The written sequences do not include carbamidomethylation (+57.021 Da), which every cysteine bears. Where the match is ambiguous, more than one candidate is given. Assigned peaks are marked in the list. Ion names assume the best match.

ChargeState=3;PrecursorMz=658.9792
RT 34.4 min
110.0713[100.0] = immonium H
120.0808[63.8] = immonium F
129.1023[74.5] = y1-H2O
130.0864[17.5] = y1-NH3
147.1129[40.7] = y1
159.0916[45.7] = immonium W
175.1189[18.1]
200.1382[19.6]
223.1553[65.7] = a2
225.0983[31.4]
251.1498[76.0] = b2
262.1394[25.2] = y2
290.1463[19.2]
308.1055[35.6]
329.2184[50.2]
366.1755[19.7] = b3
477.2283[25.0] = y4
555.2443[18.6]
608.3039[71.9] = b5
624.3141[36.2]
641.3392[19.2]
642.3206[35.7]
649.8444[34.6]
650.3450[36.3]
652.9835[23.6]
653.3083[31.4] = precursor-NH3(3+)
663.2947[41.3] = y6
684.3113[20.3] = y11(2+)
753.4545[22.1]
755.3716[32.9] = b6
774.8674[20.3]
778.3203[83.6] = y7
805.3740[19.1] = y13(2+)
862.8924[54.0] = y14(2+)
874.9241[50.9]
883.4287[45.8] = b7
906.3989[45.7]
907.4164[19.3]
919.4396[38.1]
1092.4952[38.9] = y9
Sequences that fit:
  LHDLEFQWKDGETNDK (confidence 99%)
Calculated monoisotopic mass: 1973.9119 Da
Mass error: +1.9 ppm
Explained intensity: 63%
Cleavages seen: 10 of 15
Peptide ends: one end was not made by the enzyme

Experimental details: Experimental condition: run type: standard; material: synthetic tryptic peptide pool. Spectra from Orbitrap Fusion ETD, fragmentation method HCD. Material: synthetic peptides.